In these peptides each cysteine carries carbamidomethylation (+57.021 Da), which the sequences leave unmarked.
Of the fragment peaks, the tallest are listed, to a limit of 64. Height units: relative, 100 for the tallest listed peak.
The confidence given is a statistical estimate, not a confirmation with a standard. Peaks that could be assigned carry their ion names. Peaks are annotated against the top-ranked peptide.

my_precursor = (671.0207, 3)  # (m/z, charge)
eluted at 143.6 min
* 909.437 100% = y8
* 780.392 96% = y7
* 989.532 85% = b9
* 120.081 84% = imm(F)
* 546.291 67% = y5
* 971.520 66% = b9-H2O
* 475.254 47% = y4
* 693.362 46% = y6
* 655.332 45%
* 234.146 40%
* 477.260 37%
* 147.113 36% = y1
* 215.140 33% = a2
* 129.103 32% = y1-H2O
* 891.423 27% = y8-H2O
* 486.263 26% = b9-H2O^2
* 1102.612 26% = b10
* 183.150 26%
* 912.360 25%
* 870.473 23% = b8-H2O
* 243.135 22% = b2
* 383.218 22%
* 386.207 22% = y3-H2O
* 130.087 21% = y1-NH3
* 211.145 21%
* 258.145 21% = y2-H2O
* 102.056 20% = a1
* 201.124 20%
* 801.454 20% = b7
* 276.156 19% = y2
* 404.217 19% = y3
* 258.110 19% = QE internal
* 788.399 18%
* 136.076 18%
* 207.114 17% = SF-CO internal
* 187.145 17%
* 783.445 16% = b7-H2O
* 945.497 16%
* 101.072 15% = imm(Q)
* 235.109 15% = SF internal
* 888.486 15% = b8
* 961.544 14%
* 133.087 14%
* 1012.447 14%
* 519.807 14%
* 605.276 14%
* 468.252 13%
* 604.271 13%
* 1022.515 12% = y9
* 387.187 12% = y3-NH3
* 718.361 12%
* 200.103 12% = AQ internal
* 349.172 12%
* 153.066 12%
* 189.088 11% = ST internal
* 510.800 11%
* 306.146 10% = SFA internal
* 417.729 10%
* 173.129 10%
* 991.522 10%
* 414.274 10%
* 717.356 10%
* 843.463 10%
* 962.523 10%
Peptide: ELLRSTTSTIESFAAQEK, probability 0.99
Precursor error: +6.6 ppm
Explained intensity: 68%
Organism: Homo sapiens
Measured neutral mass: 2010.040 Da

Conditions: Organism of origin: Homo sapiens. Recorded for this sample: method: Q Exactive, LC-MS/MS. Proteolysis was carried out with trypsin. Acquired with HCD fragmentation.